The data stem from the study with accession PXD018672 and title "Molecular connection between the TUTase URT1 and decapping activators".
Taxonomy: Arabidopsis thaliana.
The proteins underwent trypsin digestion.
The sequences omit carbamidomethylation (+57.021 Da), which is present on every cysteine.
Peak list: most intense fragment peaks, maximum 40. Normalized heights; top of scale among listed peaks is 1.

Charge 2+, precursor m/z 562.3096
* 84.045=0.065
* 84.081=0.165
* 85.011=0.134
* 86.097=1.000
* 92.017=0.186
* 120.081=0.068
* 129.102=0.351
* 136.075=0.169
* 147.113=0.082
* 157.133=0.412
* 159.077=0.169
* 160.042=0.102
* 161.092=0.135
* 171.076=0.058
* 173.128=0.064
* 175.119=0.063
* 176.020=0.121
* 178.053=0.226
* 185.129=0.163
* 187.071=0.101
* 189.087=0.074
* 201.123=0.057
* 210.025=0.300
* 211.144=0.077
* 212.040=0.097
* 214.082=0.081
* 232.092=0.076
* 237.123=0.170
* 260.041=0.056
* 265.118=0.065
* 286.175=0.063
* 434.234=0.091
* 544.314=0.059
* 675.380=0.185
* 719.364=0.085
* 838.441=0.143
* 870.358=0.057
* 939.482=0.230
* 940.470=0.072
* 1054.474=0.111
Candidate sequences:
  AITYLQSATR, almost certain
Mods: none
Calculated monoisotopic mass: 1122.6033 Da
Precursor error: +1.2 ppm
Share of listed intensity explained: 51%
Cleavages seen: 5 of 9
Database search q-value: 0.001
Precursor neutral mass: 1122.605 Da
Order not shown by the fragments: A1-I2, L5-Q6, S7-T9
Fragment annotation: 84.045 [Q-NH3 immonium]; 86.097 [L/I immonium]; 136.075 [Y immonium]; 157.133 [a2]; 159.077 [int(SA)]; 175.119 [y1]; 185.129 [b2]; 237.123 [int(TY-CO)]; 265.118 [int(TY)]; 286.175 [b3]; 434.234 [y4]; 544.314 [b5-H2O]; 675.380 [y6]; 838.441 [y7]; 939.482 [y8]